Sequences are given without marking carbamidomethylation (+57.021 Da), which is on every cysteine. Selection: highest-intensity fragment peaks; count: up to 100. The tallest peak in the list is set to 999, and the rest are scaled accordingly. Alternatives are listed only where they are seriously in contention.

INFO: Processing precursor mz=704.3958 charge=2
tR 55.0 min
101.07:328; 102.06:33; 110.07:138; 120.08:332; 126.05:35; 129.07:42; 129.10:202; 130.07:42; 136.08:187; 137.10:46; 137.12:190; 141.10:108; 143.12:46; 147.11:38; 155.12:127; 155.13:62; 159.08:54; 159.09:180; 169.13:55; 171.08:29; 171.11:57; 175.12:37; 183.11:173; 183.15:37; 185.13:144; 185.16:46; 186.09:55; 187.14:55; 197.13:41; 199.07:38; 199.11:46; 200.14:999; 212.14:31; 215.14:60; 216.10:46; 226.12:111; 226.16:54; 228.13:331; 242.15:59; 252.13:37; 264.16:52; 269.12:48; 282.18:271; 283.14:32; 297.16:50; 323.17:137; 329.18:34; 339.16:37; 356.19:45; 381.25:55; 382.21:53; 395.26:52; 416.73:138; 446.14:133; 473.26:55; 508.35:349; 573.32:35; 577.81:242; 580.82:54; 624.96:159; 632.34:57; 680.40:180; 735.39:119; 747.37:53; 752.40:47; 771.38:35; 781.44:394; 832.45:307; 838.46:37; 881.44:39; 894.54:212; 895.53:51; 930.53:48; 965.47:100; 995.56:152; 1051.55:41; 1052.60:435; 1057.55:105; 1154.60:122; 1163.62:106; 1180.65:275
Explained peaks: 185.13: y1 +R(+10.01), 282.18: y2 +P, 395.26: y3 +L, 508.35: y4 +I, 680.40: y6 +GD, 781.44: y7 +T, 995.56: y9 +TI, 1052.60: y10 +G, 1180.65: y11 +Q, 228.13: b2 +NI, 356.19: b3 +Q, 1163.62: y11-NH3, 339.16: b3-NH3, 200.14: a2, 159.08: internal-GT, 186.09: internal-QG, 187.14: internal-TI-CO, 197.13: internal-TI-H2O, 215.14: internal-TI, 242.15: internal-IQ, 101.07: immonium Q
Sequences that fit: {"NIQGTITGDILPR(+10.01)": 0.99}
Molecular formula: C54[13C]6H104N14[15N]4O20
Calculated monoisotopic mass: 1406.7757 Da
Error: +1.0 ppm
Explained intensity: 46%
Backbone bonds with an ion: 9 of 12
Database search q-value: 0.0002
Order taken from the database: N1-I2, T5-I6, G8-D9

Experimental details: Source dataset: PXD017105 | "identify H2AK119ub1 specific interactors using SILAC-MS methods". The material is from Homo sapiens. Sample conditions: strain: HEK293T; material: nuclear extract pull-down; extract: mononucleosome pull-down, in-gel digest; bait: H2AK119ub1 mononucleosome and unmodified H2A mononucleosome mixed. Protease: trypsin. The spectra come from Q Exactive, and fragmentation was by HCD.